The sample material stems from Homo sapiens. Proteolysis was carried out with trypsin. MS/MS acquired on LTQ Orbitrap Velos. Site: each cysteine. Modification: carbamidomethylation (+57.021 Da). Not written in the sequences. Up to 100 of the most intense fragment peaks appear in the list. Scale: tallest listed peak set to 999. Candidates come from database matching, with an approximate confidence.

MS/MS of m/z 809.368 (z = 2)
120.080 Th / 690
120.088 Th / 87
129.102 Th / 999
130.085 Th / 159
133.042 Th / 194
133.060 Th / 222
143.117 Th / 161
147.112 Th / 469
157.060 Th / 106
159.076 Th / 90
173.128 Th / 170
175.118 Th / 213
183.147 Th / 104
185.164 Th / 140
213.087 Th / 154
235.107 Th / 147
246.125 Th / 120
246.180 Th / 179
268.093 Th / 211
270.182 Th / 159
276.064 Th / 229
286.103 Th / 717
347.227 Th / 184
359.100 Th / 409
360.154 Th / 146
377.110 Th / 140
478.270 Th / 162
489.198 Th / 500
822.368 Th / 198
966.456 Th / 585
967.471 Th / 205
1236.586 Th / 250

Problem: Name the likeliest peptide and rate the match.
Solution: DCTFKPDFEMTVK
Match confidence: confident
Other candidates: none in contention

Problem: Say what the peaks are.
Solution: 147.112 is y1, 246.180 is y2, 347.227 is y3, 478.270 is y4, 966.456 is y8, 276.064 is b2, 377.110 is b3, 129.102 is y1-H2O, 130.085 is y1-NH3, 359.100 is b3-H2O, 360.154 is PDF internal, 489.198 is PDFE internal, 120.080 is imm F, 133.042 is imm C(cam)